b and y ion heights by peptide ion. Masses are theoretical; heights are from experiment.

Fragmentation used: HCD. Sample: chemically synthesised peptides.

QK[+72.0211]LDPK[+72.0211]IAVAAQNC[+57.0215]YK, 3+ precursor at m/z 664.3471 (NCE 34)
147.113: 157 <y1>;
310.176: 73 <y2>;
329.182: 179 <b2>;
427.735: 543 <b6^2>;
442.266: 201 <b3>;
484.277: 281 <b7^2>;
519.795: 153 <b8^2>;
557.293: 472 <b4>;
654.346: 139 <b5>;
854.462: 1000 <b6>;
967.546: 93 <b7>;
1038.583: 186 <b8>

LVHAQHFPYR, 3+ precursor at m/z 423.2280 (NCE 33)
175.119: 787 <y1>;
213.160: 38 <b2>;
218.121: 78 <y3^2>;
291.655: 19 <y4^2>;
338.182: 87 <y2>;
343.690: 43 <b6^2>;
350.219: 89 <b3>;
360.185: 74 <y5^2>;
417.224: 21 <b7^2>;
421.256: 58 <b4>;
435.235: 1000 <y3>;
459.733: 46 <y7^2>;
528.262: 165 <y8^2>;
549.314: 91 <b5>;
577.796: 14 <y9^2>;
582.303: 365 <y4>;
686.373: 58 <b6>;
719.362: 222 <y5>;
847.421: 234 <y6>;
918.458: 261 <y7>

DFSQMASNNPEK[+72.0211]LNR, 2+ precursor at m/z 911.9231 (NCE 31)
175.119: 354 <y1>;
263.103: 541 <b2>;
289.162: 447 <y2>;
350.135: 192 <b3>;
402.246: 430 <y3>;
471.754: 8 <y7^2>;
478.193: 168 <b4>;
602.362: 279 <y4>;
609.234: 171 <b5>;
673.330: 15 <y11^2>;
680.271: 124 <b6>;
731.405: 71 <y5>;
737.359: 28 <y12^2>;
767.303: 17 <b7>;
828.457: 1000 <y6>;
942.500: 292 <y7>;
995.389: 20 <b9>;
1056.543: 257 <y8>;
1143.575: 689 <y9>;
1214.612: 717 <y10>;
1345.653: 276 <y11>;
1473.711: 18 <y12>;
1560.744: 31 <y13>

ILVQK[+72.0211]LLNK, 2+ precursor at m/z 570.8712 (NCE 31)
147.113: 503 <y1>;
227.175: 1000 <b2>;
244.166: 509 <y4^2>;
261.156: 591 <y2>;
326.244: 107 <b3>;
344.224: 10 <y5^2>;
374.240: 164 <y3>;
454.302: 15 <b4>;
457.787: 50 <y7^2>;
487.324: 133 <y4>;
654.419: 218 <b5>;
687.440: 324 <y5>;
815.499: 412 <y6>;
914.567: 949 <y7>;
1027.651: 368 <y8>

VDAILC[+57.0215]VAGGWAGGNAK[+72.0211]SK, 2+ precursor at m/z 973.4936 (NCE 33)
147.113: 293 <y1>;
215.103: 390 <b2>;
234.145: 182 <y2>;
286.140: 775 <b3>;
399.224: 276 <b4>;
434.261: 218 <y3>;
505.298: 201 <y4>;
512.308: 95 <b5>;
676.362: 138 <y6>;
733.384: 623 <y7>;
804.421: 658 <y8>;
990.500: 188 <y9>;
1047.522: 329 <y10>;
1104.543: 977 <y11>;
1175.580: 1000 <y12>;
1274.649: 450 <y13>

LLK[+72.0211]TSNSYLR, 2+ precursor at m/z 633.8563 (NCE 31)
175.119: 174 <y1>;
227.175: 201 <b2>;
288.203: 67 <y2>;
427.292: 248 <b3>;
451.266: 26 <y3>;
520.772: 145 <y8^2>;
528.339: 33 <b4>;
538.298: 83 <y4>;
546.800: 8 <b9^2>;
577.314: 63 <y9^2>;
652.341: 110 <y5>;
739.373: 466 <y6>;
840.421: 1000 <y7>;
1040.537: 744 <y8>;
1153.621: 40 <y9>

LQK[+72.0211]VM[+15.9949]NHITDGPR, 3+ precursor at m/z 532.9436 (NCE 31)
175.119: 110 <y1>;
242.150: 234 <b2>;
271.171: 6 <b4^2>;
272.172: 1000 <y2>;
273.138: 9 <y5^2>;
329.193: 602 <y3>;
344.689: 2 <b5^2>;
398.209: 53 <y7^2>;
442.266: 71 <b3>;
444.220: 45 <y4>;
455.230: 51 <y8^2>;
470.239: 50 <b7^2>;
528.748: 127 <y9^2>;
541.334: 4 <b4>;
545.268: 303 <y5>;
578.282: 278 <y10^2>;
634.819: 4 <b10^2>;
658.352: 172 <y6>;
663.330: 4 <b11^2>;
678.340: 385 <y11^2>;
688.370: 13 <b5>;
742.370: 48 <y12^2>;
795.411: 72 <y7>;
802.413: 5 <b6>;
909.454: 69 <y8>;
1056.489: 45 <y9>;
1155.557: 25 <y10>

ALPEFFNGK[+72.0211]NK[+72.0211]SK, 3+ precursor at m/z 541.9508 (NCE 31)
147.113: 719 <y1>;
185.128: 567 <b2>;
217.634: 57 <y3^2>;
234.145: 362 <y2>;
274.656: 37 <y4^2>;
282.181: 423 <b3>;
374.714: 119 <y5^2>;
403.224: 182 <y6^2>;
411.224: 7 <b4>;
434.261: 385 <y3>;
460.246: 81 <y7^2>;
533.780: 761 <y8^2>;
548.304: 1000 <y4>;
558.292: 32 <b5>;
607.314: 22 <y9^2>;
720.362: 420 <y11^2>;
748.420: 399 <y5>;
805.441: 313 <y6>;
876.425: 11 <b8>;
919.484: 244 <y7>;
1066.553: 97 <y8>;
1213.621: 84 <y9>

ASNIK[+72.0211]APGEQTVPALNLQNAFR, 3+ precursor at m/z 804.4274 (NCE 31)
159.076: 20 <b2>;
175.119: 38 <y1>;
273.119: 103 <b3>;
318.167: 6 <y5^2>;
322.187: 25 <y2>;
329.182: 11 <b6^2>;
386.203: 91 <b4>;
393.224: 14 <y3>;
406.219: 3 <b8^2>;
431.730: 9 <y7^2>;
488.272: 11 <y8^2>;
507.267: 42 <y4>;
534.770: 5 <b10^2>;
572.317: 203 <y10^2>;
585.293: 34 <b11^2>;
586.320: 143 <b5>;
621.851: 9 <y11^2>;
635.326: 70 <y5>;
657.357: 137 <b6>;
736.404: 3 <y13^2>;
748.410: 89 <y6>;
754.409: 2 <b7>;
811.431: 8 <b8>;
862.453: 122 <y7>;
940.473: 19 <b9>;
975.537: 93 <y8>;
1046.574: 66 <y9>;
1068.532: 11 <b10>;
1143.627: 1000 <y10>;
1169.580: 22 <b11>;
1242.695: 52 <y11>;
1268.648: 38 <b12>;
1343.743: 11 <y12>

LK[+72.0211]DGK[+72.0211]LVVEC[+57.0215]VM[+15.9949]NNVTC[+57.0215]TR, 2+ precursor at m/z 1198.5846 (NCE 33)
175.119: 304 <y1>;
276.167: 228 <y2>;
314.207: 907 <b2>;
429.234: 736 <b3>;
486.256: 1000 <b4>;
686.372: 590 <b5>;
799.456: 221 <b6>;
898.524: 282 <b7>;
1960.972: 120 <b16>

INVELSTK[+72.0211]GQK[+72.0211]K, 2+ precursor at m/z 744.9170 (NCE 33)
147.113: 520 <y1>;
228.134: 1000 <b2>;
327.203: 243 <b3>;
347.229: 237 <y2>;
456.245: 201 <b4>;
475.287: 65 <y3>;
532.309: 417 <y4>;
732.425: 204 <y5>;
833.473: 266 <y6>;
920.505: 827 <y7>;
1033.589: 523 <y8>;
1142.605: 45 <b10>;
1162.631: 442 <y9>;
1261.700: 275 <y10>;
1375.743: 60 <y11>

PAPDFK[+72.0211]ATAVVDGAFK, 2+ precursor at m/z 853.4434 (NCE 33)
147.113: 183 <y1>;
169.097: 370 <b2>;
266.150: 21 <b3>;
294.181: 342 <y2>;
365.218: 95 <y3>;
381.177: 135 <b4>;
422.240: 578 <y4>;
486.245: 18 <b9^2>;
528.245: 68 <b5>;
535.779: 10 <b10^2>;
537.267: 288 <y5>;
585.314: 9 <b11^2>;
589.824: 14 <y11^2>;
636.335: 371 <y6>;
663.359: 59 <y12^2>;
728.361: 89 <b6>;
735.404: 275 <y7>;
769.398: 390 <y14^2>;
799.398: 53 <b7>;
804.917: 60 <y15^2>;
806.441: 319 <y8>;
900.446: 26 <b8>;
907.488: 671 <y9>;
971.483: 47 <b9>;
978.525: 1000 <y10>;
1070.552: 45 <b10>;
1178.642: 387 <y11>;
1284.647: 15 <b12>;
1325.710: 208 <y12>;
1440.737: 158 <y13>;
1537.790: 158 <y14>;
1608.827: 23 <y15>

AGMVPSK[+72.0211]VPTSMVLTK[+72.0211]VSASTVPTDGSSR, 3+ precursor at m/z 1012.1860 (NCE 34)
175.119: 93 <y1>;
260.106: 196 <b3>;
262.151: 27 <y2>;
349.183: 18 <y3>;
359.175: 75 <b4>;
406.204: 395 <y4>;
521.231: 26 <y5>;
622.279: 40 <y6>;
719.332: 1000 <y7>;
743.376: 139 <b7>;
818.400: 235 <y8>;
842.444: 263 <b8>;
919.448: 187 <y9>;
1006.480: 323 <y10>;
1077.517: 171 <y11>;
1127.577: 28 <b11>;
1164.549: 486 <y12>;
1258.617: 78 <b12>;
1263.618: 258 <y13>;
1357.685: 64 <b13>;
1463.734: 43 <y14>;
1470.770: 60 <b14>;
1564.781: 40 <y15>;
1571.817: 51 <b15>